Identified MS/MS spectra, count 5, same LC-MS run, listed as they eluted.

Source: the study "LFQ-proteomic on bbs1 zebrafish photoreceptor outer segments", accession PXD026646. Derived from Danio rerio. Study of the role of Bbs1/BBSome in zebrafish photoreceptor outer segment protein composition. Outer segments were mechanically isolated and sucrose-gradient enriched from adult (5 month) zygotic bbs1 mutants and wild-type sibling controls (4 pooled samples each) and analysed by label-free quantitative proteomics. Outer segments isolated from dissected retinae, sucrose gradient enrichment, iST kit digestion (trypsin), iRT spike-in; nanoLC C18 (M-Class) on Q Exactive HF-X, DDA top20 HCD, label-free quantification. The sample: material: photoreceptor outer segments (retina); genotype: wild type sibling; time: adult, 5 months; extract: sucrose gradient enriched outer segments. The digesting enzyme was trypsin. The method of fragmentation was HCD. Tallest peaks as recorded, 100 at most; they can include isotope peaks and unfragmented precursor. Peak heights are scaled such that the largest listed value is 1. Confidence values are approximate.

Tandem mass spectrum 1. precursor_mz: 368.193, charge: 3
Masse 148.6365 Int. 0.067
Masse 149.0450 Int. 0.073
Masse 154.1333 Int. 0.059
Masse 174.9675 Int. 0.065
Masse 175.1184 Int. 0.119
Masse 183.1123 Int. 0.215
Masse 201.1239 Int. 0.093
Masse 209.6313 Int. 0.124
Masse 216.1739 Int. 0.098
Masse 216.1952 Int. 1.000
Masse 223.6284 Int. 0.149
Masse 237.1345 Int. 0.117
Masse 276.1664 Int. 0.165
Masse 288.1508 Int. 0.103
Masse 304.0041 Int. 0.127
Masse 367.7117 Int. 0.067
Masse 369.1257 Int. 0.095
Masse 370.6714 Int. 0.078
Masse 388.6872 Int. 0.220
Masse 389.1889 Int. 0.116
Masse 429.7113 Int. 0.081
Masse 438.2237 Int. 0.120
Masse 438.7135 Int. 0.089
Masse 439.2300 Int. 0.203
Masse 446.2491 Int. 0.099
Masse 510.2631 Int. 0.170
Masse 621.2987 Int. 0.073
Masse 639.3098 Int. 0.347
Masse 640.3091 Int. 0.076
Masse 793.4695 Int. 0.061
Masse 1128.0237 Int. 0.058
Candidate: QVVHEAYTR
Confidence in the match: 0.99
Calculated monoisotopic mass: 1101.5567 Da
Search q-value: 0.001
Assigned peaks:
175.1184: y1
223.6284: b4-H2O^2
237.1345: internal VH
276.1664: y2
288.1508: b5-H2O^2
388.6872: y6^2
389.1889: y6^2 iso1
429.7113: y7-NH3^2
438.2237: y7^2
439.2300: y3
446.2491: b4-H2O
510.2631: y4
621.2987: y5-H2O
639.3098: y5
640.3091: y5 iso1

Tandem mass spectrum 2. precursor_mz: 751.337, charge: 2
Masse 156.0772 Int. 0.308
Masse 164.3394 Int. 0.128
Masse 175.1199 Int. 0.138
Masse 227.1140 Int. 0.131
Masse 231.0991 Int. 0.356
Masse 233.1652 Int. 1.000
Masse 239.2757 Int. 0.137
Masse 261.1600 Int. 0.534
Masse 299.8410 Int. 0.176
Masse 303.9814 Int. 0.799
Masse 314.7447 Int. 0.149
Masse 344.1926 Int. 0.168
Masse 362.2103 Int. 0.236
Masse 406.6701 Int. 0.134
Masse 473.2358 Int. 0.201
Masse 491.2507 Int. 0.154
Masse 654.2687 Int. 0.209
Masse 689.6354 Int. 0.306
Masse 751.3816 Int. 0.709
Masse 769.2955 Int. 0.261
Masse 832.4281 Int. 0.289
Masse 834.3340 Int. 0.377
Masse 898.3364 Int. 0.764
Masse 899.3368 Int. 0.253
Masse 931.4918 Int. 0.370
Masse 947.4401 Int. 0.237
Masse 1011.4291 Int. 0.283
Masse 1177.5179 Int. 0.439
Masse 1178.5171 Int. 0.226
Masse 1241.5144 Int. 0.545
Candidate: FITEIEDM[Oxidation]GGM[Oxidation]AR
Confidence in the match: 0.99
Calculated monoisotopic mass: 1500.6589 Da
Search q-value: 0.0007
Assigned peaks:
175.1199: y1
231.0991: internal TE
233.1652: a2
261.1600: b2
344.1926: b3-H2O
362.2103: b3
473.2358: b4-H2O
491.2507: b4
654.2687: y6
769.2955: y7
898.3364: y8
899.3368: y8 iso1
1011.4291: y9
1177.5179: y11-CH4SO
1178.5171: y11-CH4SO iso1
1241.5144: y11

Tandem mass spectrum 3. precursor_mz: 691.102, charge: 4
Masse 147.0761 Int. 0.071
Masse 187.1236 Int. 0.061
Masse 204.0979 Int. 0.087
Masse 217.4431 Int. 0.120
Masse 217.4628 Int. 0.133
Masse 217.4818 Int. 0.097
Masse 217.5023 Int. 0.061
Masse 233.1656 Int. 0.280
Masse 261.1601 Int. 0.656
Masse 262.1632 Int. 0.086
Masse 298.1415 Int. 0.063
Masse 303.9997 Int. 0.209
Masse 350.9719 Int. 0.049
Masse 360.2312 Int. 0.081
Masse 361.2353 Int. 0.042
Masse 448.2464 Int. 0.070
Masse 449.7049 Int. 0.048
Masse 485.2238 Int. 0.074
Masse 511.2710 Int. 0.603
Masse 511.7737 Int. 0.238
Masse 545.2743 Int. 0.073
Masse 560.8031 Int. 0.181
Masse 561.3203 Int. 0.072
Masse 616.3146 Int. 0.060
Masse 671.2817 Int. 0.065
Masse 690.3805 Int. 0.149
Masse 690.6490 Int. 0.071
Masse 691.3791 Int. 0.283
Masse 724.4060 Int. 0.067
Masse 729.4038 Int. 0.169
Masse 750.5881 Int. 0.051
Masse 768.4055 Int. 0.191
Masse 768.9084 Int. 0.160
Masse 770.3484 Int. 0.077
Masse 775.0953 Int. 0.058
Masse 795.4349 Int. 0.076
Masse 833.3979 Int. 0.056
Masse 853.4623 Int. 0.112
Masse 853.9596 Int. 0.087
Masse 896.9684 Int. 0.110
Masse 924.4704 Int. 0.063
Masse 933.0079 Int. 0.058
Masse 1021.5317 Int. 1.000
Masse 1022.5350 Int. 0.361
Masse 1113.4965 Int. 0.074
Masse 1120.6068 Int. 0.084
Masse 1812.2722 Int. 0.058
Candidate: DAM[Oxidation]SHLVQASGLGGLQHNTVLASWPR
Confidence in the match: 0.90
Calculated monoisotopic mass: 2760.3766 Da
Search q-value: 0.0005
Assigned peaks:
449.7049: b8^2
485.2238: b9^2
545.2743: y4
616.3146: y5
671.2817: b6
729.4038: y6
768.4055: y14^2
768.9084: y14^2 iso1
770.3484: b7
853.4623: y16^2
853.9596: y16^2 iso1
896.9684: y17^2
1113.4965: b11

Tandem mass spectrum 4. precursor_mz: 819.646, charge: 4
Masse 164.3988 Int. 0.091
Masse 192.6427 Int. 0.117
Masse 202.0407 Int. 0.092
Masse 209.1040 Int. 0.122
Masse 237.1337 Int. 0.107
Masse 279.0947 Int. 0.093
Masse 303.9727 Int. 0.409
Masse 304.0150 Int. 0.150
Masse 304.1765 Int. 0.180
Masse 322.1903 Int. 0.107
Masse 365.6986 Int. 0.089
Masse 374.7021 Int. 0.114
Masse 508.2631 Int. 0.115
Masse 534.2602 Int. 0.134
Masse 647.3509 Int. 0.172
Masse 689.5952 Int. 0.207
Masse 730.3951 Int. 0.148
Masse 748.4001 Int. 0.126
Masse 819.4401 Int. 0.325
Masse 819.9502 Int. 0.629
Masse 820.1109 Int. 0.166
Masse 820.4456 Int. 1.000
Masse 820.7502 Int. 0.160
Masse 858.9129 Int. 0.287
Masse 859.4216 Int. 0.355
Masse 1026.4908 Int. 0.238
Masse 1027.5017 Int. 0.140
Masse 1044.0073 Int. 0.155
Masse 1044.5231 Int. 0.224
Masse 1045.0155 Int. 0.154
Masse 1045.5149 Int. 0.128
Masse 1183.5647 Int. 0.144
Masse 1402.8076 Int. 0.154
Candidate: HALPDLTYDYGALEPHIC[Carbamidomethyl]AEIM[Oxidation]QLHHSK
Confidence in the match: 0.90
Calculated monoisotopic mass: 3274.5540 Da
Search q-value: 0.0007
Assigned peaks:
209.1040: b2
304.1765: b3-H2O
322.1903: b3
365.6986: b7-H2O^2
374.7021: b7^2
508.2631: y4
534.2602: b5
647.3509: b6
730.3951: b7-H2O
748.4001: b7
858.9129: y14^2
859.4216: y14^2 iso1
1026.4908: b9
1027.5017: b9 iso1
1044.0073: y18^2

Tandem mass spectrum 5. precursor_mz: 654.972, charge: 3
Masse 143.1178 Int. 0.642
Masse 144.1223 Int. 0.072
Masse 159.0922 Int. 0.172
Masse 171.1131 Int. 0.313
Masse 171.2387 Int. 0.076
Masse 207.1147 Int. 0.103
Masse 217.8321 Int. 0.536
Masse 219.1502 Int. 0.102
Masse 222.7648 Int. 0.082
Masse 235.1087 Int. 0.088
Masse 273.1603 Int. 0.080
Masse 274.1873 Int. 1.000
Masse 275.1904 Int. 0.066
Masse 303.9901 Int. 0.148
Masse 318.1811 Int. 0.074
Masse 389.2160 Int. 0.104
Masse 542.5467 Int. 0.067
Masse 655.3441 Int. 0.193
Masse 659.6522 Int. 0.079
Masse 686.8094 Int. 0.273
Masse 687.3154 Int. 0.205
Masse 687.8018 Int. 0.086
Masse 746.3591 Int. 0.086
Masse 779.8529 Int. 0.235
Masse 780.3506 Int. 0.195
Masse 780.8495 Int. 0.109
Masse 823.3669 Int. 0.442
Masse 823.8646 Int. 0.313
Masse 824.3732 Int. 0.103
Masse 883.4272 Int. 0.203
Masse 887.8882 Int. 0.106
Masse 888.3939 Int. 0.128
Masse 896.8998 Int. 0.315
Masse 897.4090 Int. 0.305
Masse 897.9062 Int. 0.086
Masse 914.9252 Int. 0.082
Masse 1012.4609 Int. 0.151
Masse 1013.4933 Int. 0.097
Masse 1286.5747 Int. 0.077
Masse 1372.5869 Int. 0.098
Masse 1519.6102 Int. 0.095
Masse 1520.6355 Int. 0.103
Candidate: AVFSWSC[Carbamidomethyl]IEHELDDVR
Confidence in the match: 0.99
Calculated monoisotopic mass: 1961.8942 Da
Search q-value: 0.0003
Assigned peaks:
143.1178: a2
144.1223: a2 iso1
159.0922: imm. W
171.1131: b2
207.1147: internal FS-CO
235.1087: internal FS
274.1873: y2
275.1904: y2 iso1
318.1811: b3
389.2160: y3
686.8094: y11^2
687.3154: y11^2 iso1
746.3591: y6
779.8529: y12^2
780.3506: y12^2 iso1
780.8495: y12^2 iso2
823.3669: y13^2
823.8646: y13^2 iso1
824.3732: y13^2 iso2
883.4272: y7
887.8882: y14-H2O^2
888.3939: y14-NH3^2
896.8998: y14^2
897.4090: y14^2 iso1
897.9062: y14^2 iso2
1012.4609: y8